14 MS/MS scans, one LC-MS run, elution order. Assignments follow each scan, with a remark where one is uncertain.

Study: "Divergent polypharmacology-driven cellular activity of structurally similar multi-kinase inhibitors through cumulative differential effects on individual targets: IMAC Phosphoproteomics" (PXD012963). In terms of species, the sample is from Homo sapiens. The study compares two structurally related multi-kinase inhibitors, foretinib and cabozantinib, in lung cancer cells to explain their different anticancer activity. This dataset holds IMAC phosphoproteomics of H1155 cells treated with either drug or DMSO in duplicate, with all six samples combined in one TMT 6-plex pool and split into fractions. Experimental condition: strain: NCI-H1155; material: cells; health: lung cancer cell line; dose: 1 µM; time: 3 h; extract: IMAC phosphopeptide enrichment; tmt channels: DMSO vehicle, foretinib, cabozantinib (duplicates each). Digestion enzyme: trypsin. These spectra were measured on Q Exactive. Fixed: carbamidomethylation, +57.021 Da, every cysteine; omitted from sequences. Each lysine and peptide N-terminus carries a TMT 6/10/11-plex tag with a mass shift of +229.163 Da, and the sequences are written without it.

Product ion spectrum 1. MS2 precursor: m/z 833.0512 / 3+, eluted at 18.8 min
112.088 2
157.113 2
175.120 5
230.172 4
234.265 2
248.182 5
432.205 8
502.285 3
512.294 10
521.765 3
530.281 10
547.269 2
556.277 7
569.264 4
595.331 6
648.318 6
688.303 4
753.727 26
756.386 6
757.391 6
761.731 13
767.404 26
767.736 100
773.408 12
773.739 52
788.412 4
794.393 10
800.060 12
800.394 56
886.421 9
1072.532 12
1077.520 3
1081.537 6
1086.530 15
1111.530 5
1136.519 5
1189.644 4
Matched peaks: imm R-NH3 112.09; y1 175.12; intact tag 230.17; y3 432.21; a3 502.29; y6(2+) 512.29; b8(2+) 521.77; b3 530.28; b9-H3PO4(2+) 556.28; y4 569.26; y8-H3PO4(2+) 595.33; b11-H3PO4(2+) 688.30; precursor-H3PO4(3+) 800.06; precursor-H3PO4(3+) iso1 800.39; b7 886.42; b9-H3PO4 1111.53; y8-H3PO4 1189.64
Peptide candidates:
#1 GNEPGSDRS(+79.97)PS(+79.97)PKHPCR with an M+1 precursor, 0.98
Modifications: phosphorylation on S9 and phosphorylation on S11; Share of listed intensity explained: 33%; Cleavages seen: 7 of 16; From protein: Isoform 5 of Regulation of nuclear pre-mRNA domain-containing protein 2 (RPRD2, Q5VT52-5); Precursor neutral mass: 2496.132 Da (M+1 peak)

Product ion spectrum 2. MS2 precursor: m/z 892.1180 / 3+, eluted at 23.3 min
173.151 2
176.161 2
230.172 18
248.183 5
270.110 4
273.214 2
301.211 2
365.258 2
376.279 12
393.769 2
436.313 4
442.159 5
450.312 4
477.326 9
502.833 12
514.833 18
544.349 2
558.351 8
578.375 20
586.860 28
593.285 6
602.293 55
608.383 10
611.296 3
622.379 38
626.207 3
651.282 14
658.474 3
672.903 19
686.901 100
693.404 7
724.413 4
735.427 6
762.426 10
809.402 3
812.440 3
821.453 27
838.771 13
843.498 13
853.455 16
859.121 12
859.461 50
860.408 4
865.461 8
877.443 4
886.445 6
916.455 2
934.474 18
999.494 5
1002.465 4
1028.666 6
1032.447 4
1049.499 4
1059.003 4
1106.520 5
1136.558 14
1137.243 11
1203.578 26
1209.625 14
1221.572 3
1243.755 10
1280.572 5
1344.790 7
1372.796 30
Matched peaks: intact tag 230.17; int(PGD) 270.11; a1 273.21; b1 301.21; b3(2+) 365.26; y1 376.28; b4(2+) 393.77; int(PGDGD) 442.16; b5(2+) 450.31; y2 477.33; b6(2+) 514.83; b7(2+) 558.35; y3 578.38; b8(2+) 586.86; y10-H3PO4(2+) 602.29; b9(2+) 622.38; y10(2+) 651.28; b2 658.47; b10(2+) 686.90; y4 693.40; b11(2+) 735.43; y5-H3PO4 762.43; b13-H2O(2+) 812.44; b13(2+) 821.45; precursor-H3PO4(3+) 859.12; precursor-H3PO4(3+) iso1 859.46; y5 860.41; y7-H3PO4 934.47; b17-H3PO4(2+) 999.49; b6 1028.67; y7 1032.45; y8-H3PO4 1049.50; y9-H3PO4 1106.52; y10-H3PO4 1203.58; b9 1243.76; b10 1372.80
Peptide candidates:
#1 AKAGLESGAEPGDGDS(+79.97)DTTK with an M+1 precursor, 0.99
Modifications: phosphorylation on S16; Share of listed intensity explained: 74%; Cleavages seen: 17 of 19; From protein: H/ACA ribonucleoprotein complex subunit DKC1 (DKC1, O60832); Precursor neutral mass: 2673.332 Da (M+1 peak)

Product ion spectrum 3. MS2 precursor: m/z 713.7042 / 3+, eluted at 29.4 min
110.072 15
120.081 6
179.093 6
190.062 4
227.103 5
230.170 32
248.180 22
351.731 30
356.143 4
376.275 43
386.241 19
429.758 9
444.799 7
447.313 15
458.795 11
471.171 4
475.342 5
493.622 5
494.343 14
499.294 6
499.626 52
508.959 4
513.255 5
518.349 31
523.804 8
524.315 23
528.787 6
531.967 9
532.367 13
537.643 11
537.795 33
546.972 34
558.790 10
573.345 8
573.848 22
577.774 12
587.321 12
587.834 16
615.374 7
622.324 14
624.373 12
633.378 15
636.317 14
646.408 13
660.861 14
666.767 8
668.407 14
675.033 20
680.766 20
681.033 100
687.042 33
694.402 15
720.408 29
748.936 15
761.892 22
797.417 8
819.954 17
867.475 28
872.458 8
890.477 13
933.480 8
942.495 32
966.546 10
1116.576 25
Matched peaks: imm F 120.08; intact tag 230.17; b2(2+) 351.73; y1 376.28; b3-H3PO4(2+) 386.24; b4-H3PO4(2+) 429.76; y2 447.31; b5-H2O(2+) 513.26; y3 518.35; b6-H3PO4(2+) 537.80; b6-H2O(2+) 577.77; y4 633.38; b7(2+) 636.32; b8-H3PO4(2+) 660.86; y5 720.41; b10-H3PO4(2+) 761.89; b11-H3PO4(2+) 797.42; y6 867.48; y7 966.55
Peptide candidates:
#1 KDS(+79.97)SSEVFSDAAK with an M+1 precursor, 0.90
#2 KDSS(+79.97)SEVFSDAAK with an M+1 precursor, 0.10
Modifications: phosphorylation on S3; Share of listed intensity explained: 35%; Cleavages seen: 8 of 12; From protein: Rho GTPase-activating protein 21 (ARHGAP21, Q5T5U3); Precursor neutral mass: 2138.091 Da (M+1 peak)

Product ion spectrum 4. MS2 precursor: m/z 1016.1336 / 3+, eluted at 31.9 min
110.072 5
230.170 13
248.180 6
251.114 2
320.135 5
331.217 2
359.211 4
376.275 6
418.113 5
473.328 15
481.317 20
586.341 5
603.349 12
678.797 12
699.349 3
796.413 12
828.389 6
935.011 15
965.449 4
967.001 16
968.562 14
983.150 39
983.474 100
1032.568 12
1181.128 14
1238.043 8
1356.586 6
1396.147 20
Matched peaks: imm H 110.07; intact tag 230.17; a1 331.22; b1 359.21; y1 376.28; y2 473.33; y4(2+) 481.32; y6(2+) 603.35; b10(2+) 678.80; b5 699.35; y10-H3PO4(2+) 796.41; b6 828.39; b7 965.45; b18-H3PO4(2+) 1238.04; b10 1356.59
Peptide candidates:
#1 EGPGEEHFEDMAS(+79.97)DEDMKPK with an M+1 precursor, 0.90
Modifications: phosphorylation on S13; Share of listed intensity explained: 33%; Cleavages seen: 9 of 19; From protein: AT-rich interactive domain-containing protein 3A (ARID3A, Q99856); Precursor neutral mass: 3045.379 Da (M+1 peak)

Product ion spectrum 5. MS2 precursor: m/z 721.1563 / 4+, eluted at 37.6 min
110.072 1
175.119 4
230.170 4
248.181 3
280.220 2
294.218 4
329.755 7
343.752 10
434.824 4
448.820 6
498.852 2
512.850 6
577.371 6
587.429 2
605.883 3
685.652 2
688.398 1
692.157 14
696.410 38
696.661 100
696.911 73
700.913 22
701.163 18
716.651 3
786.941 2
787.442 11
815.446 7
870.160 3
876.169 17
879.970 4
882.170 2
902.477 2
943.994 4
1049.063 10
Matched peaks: y1 175.12; intact tag 230.17; b1(2+) 294.22; b2(2+) 343.75; b4(2+) 448.82; b5(2+) 512.85; b6(2+) 577.37; b1 587.43; b7(2+) 605.88; precursor-H3PO4(4+) 696.41; precursor-H3PO4(4+) iso1 696.66; precursor-H3PO4(4+) iso2 696.91; precursor-NH3(4+) 716.65; y12-H3PO4(2+) 786.94; y7 787.44; y13-H3PO4(2+) 815.45; y14-H3PO4(2+) 879.97; y8 902.48; y15-H3PO4(2+) 943.99; y17-H3PO4(2+) 1049.06
Peptide candidates:
#1 KVPLQEGPKS(+79.97)FDGNTLLNR with an M+1 precursor, 0.99
Modifications: phosphorylation on S10; Share of listed intensity explained: 75%; Cleavages seen: 9 of 18; From protein: Tyrosine-protein phosphatase non-receptor type 12 (PTPN12, Q05209); Precursor neutral mass: 2880.596 Da (M+1 peak)

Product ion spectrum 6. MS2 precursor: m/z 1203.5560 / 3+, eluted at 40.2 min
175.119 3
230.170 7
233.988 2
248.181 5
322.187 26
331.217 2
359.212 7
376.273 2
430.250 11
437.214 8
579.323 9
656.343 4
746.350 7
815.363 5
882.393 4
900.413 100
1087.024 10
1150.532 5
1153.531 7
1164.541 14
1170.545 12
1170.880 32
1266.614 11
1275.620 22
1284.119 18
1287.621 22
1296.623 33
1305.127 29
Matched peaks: y1 175.12; intact tag 230.17; y2 322.19; a1 331.22; b1 359.21; b2 430.25; y3 437.21; int(PRLPD) 579.32; b4 656.34; y6 746.35; y7-H3PO4 815.36; b6 900.41; y22-H3PO4(2+) 1305.13
Peptide candidates:
#1 EAPEEDPRLPDNFRPPGEDFRS(+79.97)PPDDFR with an M+2 precursor, 0.90
Modifications: phosphorylation on S22; Share of listed intensity explained: 52%; Cleavages seen: 8 of 27; From protein: RNA-binding protein 12B (RBM12B, Q8IXT5); Precursor neutral mass: 3607.646 Da (M+2 peak)

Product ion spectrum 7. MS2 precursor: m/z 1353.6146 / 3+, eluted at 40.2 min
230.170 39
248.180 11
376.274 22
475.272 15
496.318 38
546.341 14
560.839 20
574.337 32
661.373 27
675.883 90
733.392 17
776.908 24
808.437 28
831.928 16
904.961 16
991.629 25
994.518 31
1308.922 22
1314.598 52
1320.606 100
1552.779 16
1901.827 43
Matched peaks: intact tag 230.17; y1 376.27; b3 475.27; y5(2+) 496.32; a4 546.34; y6(2+) 560.84; b4 574.34; b5 661.37; y8(2+) 675.88; y9(2+) 733.39; y10(2+) 776.91; b6 808.44; y11-H2O(2+) 831.93; y12(2+) 904.96; y5 991.63; b7 994.52; precursor-H3PO4(3+) 1320.61
Peptide candidates:
#1 STGVSFWTQDS(+79.97)DENEQEQQSDTEEGSNKK with an M+1 precursor, 0.25
#2 STGVSFWT(+79.97)QDSDENEQEQQSDTEEGSNKK with an M+1 precursor, 0.20
#3 STGVSFWTQDSDENEQEQQS(+79.97)DTEEGSNKK with an M+1 precursor, 0.15
#4 STGVSFWT(+79.97)QDSDEN(+0.98)EQEQQSDTEEGSNKK, 0.10
#5 other, 0.30
Precursor neutral mass: 4057.822 Da (M+1 peak)

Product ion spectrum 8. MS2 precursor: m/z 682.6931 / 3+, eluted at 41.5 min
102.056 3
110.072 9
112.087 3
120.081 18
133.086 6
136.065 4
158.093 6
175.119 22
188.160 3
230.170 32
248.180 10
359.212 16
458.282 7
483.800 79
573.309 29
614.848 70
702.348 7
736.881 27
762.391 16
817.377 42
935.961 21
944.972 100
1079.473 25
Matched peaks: imm E 102.06; imm R-NH3 112.09; imm F 120.08; y1-NH3 158.09; y1 175.12; intact tag 230.17; b1 359.21; b2 458.28; y6(2+) 483.80; b3 573.31; y8(2+) 614.85; b4 702.35; y10(2+) 736.88; b9(2+) 762.39; b5 817.38; b7 1079.47
Peptide candidates:
#1 EVDEDFDSKLSFR with an M+1 precursor, 0.99
Modifications: only the fixed ones; Share of listed intensity explained: 72%; Cleavages seen: 8 of 12; From protein: EF-hand domain-containing protein D2 (EFHD2, Q96C19); Precursor neutral mass: 2045.057 Da (M+1 peak)

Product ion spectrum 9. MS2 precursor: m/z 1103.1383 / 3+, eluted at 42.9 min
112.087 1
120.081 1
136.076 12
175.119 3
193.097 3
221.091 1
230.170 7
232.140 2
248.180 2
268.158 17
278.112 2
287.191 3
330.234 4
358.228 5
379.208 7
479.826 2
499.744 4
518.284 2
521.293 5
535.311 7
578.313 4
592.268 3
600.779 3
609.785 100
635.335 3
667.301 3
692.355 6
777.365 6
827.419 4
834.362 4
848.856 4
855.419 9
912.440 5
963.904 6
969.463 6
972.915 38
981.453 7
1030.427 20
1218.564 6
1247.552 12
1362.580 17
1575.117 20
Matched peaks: imm R-NH3 112.09; imm F 120.08; imm Y 136.08; y1 175.12; int(YG-CO) 193.10; int(YG) 221.09; intact tag 230.17; y2 232.14; y4(2+) 268.16; int(YN) 278.11; b1 287.19; a2 330.23; b2 358.23; y3 379.21; y9(2+) 499.74; y4-NH3 518.28; b3 521.29; y4 535.31; b4 578.31; y11-H2O(2+) 600.78; y11(2+) 609.79; b5 635.34; y12(2+) 667.30; b6 692.36; y7-NH3 777.37; a7 827.42; y15(2+) 834.36; b7 855.42; b8 912.44; y17-H2O(2+) 963.90; b9 969.46; y17(2+) 972.92; y9-NH3 981.45; y18(2+) 1030.43; y11 1218.56; b11 1247.55; b12 1362.58
Peptide candidates:
#1 GAYGGGYGGYDDYNGYNDGYGFGSDRFGR with an M+1 precursor, 0.99
Modifications: only the fixed ones; Share of listed intensity explained: 92%; Cleavages seen: 19 of 28; From protein: Heterogeneous nuclear ribonucleoprotein H (HNRNPH1, P31943); Precursor neutral mass: 3306.393 Da (M+1 peak)

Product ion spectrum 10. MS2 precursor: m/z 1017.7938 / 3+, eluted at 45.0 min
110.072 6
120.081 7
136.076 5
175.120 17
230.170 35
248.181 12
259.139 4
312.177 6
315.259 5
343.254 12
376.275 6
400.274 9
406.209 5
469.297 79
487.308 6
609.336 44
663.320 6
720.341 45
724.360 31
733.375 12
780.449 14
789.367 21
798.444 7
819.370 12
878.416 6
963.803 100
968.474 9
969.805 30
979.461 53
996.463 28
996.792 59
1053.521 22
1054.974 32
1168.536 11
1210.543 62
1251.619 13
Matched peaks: imm F 120.08; y1 175.12; intact tag 230.17; y2-NH3 259.14; a1 315.26; b1 343.25; b2 400.27; y3-NH3 406.21; b3-H3PO4 469.30; y5 609.34; y12(2+) 720.34; y6 724.36; b6-H3PO4 780.45; b6 878.42; y9 1053.52; y10 1168.54
Peptide candidates:
#1 LGS(+79.97)PVDNLEDM(+15.99)DRDDLTDDSVFTR with an M+1 precursor, 0.90
Modifications: phosphorylation on S3 and oxidation on M11; Share of listed intensity explained: 42%; Cleavages seen: 9 of 23; From protein: Zinc finger protein 318 (ZNF318, Q5VUA4); Precursor neutral mass: 3050.360 Da (M+1 peak)

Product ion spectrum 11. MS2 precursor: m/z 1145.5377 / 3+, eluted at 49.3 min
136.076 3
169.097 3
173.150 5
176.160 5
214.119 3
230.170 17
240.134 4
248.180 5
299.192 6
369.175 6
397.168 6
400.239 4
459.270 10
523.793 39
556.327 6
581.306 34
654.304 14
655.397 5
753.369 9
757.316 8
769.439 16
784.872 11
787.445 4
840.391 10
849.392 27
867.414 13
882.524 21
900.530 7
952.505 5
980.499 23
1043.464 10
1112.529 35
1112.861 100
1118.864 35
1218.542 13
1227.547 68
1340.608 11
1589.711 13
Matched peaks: imm Y 136.08; int(PA) 169.10; int(VN) 214.12; intact tag 230.17; int(PAA) 240.13; a1 369.18; b1 397.17; b2-H3PO4 400.24; y6(2+) 459.27; y7(2+) 523.79; b4-H3PO4 556.33; y8(2+) 581.31; b4 654.30; b5-H3PO4 655.40; b5 753.37; b6-H3PO4 769.44; y11(2+) 784.87; y12-H2O(2+) 840.39; y12(2+) 849.39; b6 867.41; b7-H3PO4 882.52; a7 952.51; b7 980.50; y15(2+) 1043.46; precursor-H3PO4(3+) 1112.53; precursor-H3PO4(3+) iso1 1112.86; y19-H2O(2+) 1218.54; y19(2+) 1227.55
Peptide candidates:
#1 S(+79.97)TGVVNIPAAECLDEYEDDEAGQKER with an M+1 precursor, 0.85
#2 other, 0.15
Modifications: phosphorylation on S1; Share of listed intensity explained: 84%; Cleavages seen: 11 of 25; From protein: PRKC apoptosis WT1 regulator protein (PAWR, Q96IZ0); Precursor neutral mass: 3433.591 Da (M+1 peak)

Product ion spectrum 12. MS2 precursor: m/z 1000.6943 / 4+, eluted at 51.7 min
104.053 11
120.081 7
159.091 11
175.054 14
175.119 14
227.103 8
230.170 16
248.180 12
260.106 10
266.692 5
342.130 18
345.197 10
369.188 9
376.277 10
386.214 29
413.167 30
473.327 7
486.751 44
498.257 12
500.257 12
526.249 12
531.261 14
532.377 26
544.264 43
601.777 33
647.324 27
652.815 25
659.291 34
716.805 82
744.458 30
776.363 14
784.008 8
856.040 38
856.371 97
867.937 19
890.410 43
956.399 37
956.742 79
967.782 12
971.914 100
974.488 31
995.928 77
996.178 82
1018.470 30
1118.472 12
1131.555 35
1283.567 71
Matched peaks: imm F 120.08; imm W 159.09; y1 175.12; intact tag 230.17; b1 345.20; y3-NH3 369.19; y3 386.21; b7(2+) 486.75; y4 500.26; b3 531.26; b8(2+) 544.26; b9(2+) 601.78; y5 647.32; b10(2+) 659.29; b11(2+) 716.81; y6 776.36; b18(3+) 784.01; b20(3+) 856.04; b20(3+) iso1 856.37; y7 890.41; b22(3+) 956.40; b22(3+) iso1 956.74; b15-H2O(2+) 971.91; precursor-NH3(4+) 995.93; precursor-NH3(4+) iso1 996.18; y8 1018.47; y9 1131.56
Peptide candidates:
#1 DGEGRIDDDDDERENFEITDWDLQNEFNPNR with an M+2 precursor, 0.85
#2 DGEGRIDDDDDEREN(+0.98)FEITDWDLQNEFNPNR with an M+1 precursor, 0.10
Modifications: only the fixed ones; Share of listed intensity explained: 73%; Cleavages seen: 17 of 30; From protein: Tuftelin-interacting protein 11 (TFIP11, Q9UBB9); Precursor neutral mass: 3998.748 Da (M+2 peak)

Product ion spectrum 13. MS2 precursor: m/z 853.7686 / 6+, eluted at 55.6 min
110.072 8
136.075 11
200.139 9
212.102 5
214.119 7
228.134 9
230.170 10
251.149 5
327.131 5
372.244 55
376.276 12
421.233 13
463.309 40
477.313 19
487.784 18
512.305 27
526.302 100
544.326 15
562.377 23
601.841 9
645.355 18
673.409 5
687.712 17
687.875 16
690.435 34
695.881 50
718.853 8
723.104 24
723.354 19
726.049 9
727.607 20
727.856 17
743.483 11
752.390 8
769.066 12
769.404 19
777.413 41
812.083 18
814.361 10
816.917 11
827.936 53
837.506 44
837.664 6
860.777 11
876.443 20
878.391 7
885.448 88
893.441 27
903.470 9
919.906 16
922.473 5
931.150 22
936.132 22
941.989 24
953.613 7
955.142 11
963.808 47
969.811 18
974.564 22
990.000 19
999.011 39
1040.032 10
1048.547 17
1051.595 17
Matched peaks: imm H 110.07; imm Y 136.08; int(NL-CO) 200.14; int(VN) 214.12; int(NL) 228.13; intact tag 230.17; int(LH) 251.15; b3-H3PO4(2+) 372.24; y1 376.28; b3(2+) 421.23; y2 463.31; b5-H3PO4(2+) 477.31; y6(2+) 487.78; b5(2+) 526.30; y7(2+) 544.33; y3 562.38; y8(2+) 601.84; y9(2+) 645.36; y4-NH3 673.41; b12(3+) 687.71; b8(2+) 687.88; y4 690.44; y10(2+) 695.88; b13(3+) 726.05; b3-H3PO4 743.48; b9(2+) 752.39; b14(3+) 769.07; b14(3+) iso1 769.40; y11(2+) 777.41; b15(3+) 812.08; b10(2+) 816.92; y12(2+) 827.94; y5 837.51; y13-H2O(2+) 876.44; y13(2+) 885.45; b17(3+) 893.44; b18(3+) 936.13; y14(2+) 941.99; b5-H3PO4 953.61; b19(3+) 969.81; y6 974.56; y15-H2O(2+) 990.00; y15(2+) 999.01; y16-NH3(2+) 1040.03; y16(2+) 1048.55; b5 1051.60
Peptide candidates:
#1 SKS(+79.97)PLPPEEEAKDEEEDQTLVNLDTYTSDLHFQVSK with an M+2 precursor, 0.90
#2 S(+79.97)KSPLPPEEEAKDEEEDQTLVNLDTYTSDLHFQVSK with an M+2 precursor, 0.10
Modifications: phosphorylation on S3; Share of listed intensity explained: 80%; Cleavages seen: 28 of 35; From protein: Heterogeneous nuclear ribonucleoprotein U-like protein 2 (HNRNPUL2, Q1KMD3); Precursor neutral mass: 5116.568 Da (M+2 peak)

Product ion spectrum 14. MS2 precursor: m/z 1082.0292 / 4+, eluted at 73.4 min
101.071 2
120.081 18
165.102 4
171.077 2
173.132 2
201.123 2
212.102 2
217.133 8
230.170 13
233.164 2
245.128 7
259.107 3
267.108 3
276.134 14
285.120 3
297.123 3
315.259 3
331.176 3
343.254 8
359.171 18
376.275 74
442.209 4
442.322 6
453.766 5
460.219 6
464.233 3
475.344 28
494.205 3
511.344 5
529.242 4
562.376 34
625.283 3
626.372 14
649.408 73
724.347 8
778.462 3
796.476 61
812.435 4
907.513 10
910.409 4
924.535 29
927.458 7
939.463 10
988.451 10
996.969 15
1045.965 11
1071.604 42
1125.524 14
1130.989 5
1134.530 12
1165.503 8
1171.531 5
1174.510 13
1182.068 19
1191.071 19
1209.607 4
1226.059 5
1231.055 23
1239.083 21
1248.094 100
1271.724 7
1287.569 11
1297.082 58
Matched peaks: imm Q 101.07; imm F 120.08; int(SI) 201.12; int(NP) 212.10; int(PF-CO) 217.13; intact tag 230.17; int(PF) 245.13; int(FQ) 276.13; a1 315.26; b1 343.25; int(NPF) 359.17; y1 376.28; b2 442.32; y6-H2O(2+) 453.77; int(PFNT) 460.22; y2 475.34; b3-H3PO4 511.34; y3 562.38; b4-H3PO4 626.37; y4 649.41; b4 724.35; y5-H2O 778.46; y5 796.48; b6-H3PO4 812.44; y6-NH3 907.51; b6 910.41; y6 924.54; b7-H3PO4 927.46; b13-H3PO4(2+) 939.46; b13(2+) 988.45; b14-H3PO4(2+) 996.97; b14(2+) 1045.97; y7 1071.60; b16-H2O(2+) 1130.99; b17-H3PO4(2+) 1134.53; b9-H3PO4 1171.53; b17-H2O(2+) 1174.51; b18-H3PO4(2+) 1191.07; b18-H2O(2+) 1231.06; b19-H3PO4(2+) 1248.09; y9 1271.72; b19(2+) 1297.08
Peptide candidates:
#1 IVS(+79.97)DGEDEDDSFKDTSSINPFNTSLFQFSSVK with an M+2 precursor, 0.95
Modifications: phosphorylation on S3; Share of listed intensity explained: 87%; Cleavages seen: 15 of 31; From protein: DNA excision repair protein ERCC-6-like (ERCC6L, Q2NKX8); Precursor neutral mass: 4324.088 Da (M+2 peak)